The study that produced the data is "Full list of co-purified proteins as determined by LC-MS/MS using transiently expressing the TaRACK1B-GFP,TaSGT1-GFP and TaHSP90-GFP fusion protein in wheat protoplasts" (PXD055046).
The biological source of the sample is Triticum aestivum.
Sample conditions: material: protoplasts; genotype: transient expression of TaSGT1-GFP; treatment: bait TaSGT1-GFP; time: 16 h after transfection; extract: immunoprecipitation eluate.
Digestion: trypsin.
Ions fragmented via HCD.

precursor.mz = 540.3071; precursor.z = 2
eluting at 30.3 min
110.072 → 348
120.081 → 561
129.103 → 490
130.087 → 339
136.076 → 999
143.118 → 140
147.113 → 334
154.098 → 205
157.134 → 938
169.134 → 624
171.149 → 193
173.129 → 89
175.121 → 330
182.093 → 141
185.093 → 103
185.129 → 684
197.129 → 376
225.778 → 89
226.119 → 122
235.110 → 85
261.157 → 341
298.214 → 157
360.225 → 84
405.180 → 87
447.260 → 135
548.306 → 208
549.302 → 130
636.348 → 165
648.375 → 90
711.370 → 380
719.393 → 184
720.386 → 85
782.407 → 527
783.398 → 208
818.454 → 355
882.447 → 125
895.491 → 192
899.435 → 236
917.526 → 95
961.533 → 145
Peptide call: ALIAYTSVNK
ID confidence: 99%
Modified residues: none
Formula: C49H82N12O15
Theoretical neutral mass: 1078.6023 Da
Mass error: -2.4 ppm
Explained intensity: 53%
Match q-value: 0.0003
Residues whose order the peaks leave open: A1-L2
Peak annotations:
imm. Y 136.076
a2 157.134
b2 185.129
y7 782.407
y1-H2O 129.103
y6 711.370
y2 261.157
y1-NH3 130.087
y1 147.113
y5 548.306
y8 895.491
b3 298.214
y4 447.260
internal AY 235.110
y3 360.225